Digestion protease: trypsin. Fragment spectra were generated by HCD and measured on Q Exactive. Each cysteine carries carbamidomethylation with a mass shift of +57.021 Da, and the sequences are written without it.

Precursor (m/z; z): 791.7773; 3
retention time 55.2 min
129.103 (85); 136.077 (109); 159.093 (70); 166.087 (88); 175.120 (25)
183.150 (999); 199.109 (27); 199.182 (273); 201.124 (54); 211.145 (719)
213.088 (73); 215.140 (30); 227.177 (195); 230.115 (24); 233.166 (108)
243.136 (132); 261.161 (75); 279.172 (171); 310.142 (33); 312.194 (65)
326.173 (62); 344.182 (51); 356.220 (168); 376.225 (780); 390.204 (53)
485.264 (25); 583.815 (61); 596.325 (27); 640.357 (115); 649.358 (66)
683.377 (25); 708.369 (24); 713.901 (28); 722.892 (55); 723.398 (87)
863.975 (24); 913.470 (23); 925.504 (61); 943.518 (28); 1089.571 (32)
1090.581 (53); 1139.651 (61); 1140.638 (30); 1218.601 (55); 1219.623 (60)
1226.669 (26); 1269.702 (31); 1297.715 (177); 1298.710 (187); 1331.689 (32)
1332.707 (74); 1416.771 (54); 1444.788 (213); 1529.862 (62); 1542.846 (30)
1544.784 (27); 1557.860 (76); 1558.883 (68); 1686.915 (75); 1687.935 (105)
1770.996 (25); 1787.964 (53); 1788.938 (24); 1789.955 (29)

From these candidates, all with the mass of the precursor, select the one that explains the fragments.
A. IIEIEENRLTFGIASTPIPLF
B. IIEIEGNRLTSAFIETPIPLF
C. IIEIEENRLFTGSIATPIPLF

B

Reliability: secure
Fragment ions: 376.23 -> y3, 199.18 -> a2, 1444.79 -> b13, 227.18 -> b2, 1298.71 -> b12 isotope, 1297.72 -> b12, 279.17 -> y2, 356.22 -> b3, 640.36 -> b12-H2O++, 166.09 -> y1, 723.40 -> b13++ isotope, 1557.86 -> b14, 1686.92 -> b15, 261.16 -> y2-H2O, 649.36 -> b12++, 312.19 -> int(TPI), 326.17 -> int(IET-H2O), 1139.65 -> b10, 925.50 -> b8, 722.89 -> b13++, 1787.96 -> b16, 390.20 -> int(FIE), 344.18 -> int(IET), 713.90 -> b13-H2O++, 1226.67 -> b11, 485.26 -> int(IEIE)